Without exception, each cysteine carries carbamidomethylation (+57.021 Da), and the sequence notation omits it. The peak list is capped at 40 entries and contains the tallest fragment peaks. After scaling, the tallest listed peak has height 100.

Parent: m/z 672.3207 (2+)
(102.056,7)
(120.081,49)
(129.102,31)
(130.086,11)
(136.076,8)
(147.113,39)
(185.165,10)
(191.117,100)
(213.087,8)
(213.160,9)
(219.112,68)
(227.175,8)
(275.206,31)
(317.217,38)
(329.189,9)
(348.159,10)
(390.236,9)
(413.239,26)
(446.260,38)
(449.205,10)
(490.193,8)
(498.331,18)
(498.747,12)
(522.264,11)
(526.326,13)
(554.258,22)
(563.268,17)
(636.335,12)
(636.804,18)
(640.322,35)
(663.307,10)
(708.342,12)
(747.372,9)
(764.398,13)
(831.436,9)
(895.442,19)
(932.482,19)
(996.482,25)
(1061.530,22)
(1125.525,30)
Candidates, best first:
1) AFETMQM[Oxidation]VDKK (secure)
Chemical formula: C57H94N14O19S2; Theoretical neutral mass: 1342.6261 Da; Mass error: +0.5 ppm; Neutral mass: 1342.627 Da
Ion assignments: E immonium 102.06, F immonium 120.08, y1-H2O 129.10, y1-NH3 130.09, y1 147.11, a2 191.12, b2 219.11, y2 275.21, b3 348.16, y3 390.24, b4 449.21, y8²⁺ 498.75, y9-H2O²⁺ 554.26, y9²⁺ 563.27, y5 636.34, y10²⁺ 636.80, prec-CH4SO²⁺ 640.32, prec-H2O²⁺ 663.31, y6-NH3 747.37, y6 764.40, y7-CH4SO 831.44, y7 895.44, y8-CH4SO 932.48, y8 996.48, y9-CH4SO 1061.53, y9 1125.53

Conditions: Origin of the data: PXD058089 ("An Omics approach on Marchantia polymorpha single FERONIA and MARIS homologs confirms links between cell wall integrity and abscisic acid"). organism=Marchantia polymorpha. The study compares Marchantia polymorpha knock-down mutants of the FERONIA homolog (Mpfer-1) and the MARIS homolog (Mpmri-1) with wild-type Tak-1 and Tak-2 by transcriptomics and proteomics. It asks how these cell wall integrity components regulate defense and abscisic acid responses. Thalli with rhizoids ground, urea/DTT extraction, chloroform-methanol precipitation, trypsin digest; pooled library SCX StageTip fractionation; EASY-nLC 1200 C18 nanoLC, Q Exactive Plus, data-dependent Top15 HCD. Recorded for this sample: run type: fraction series; material: thallus with rhizoids; pooled conditions: Tak-1, Tak-2, Mpfer-1, Mpmri-1; extract: strong cation exchange fractionation; fraction: SCX fraction 6. enzyme=trypsin. Setup: Q Exactive Plus, HCD.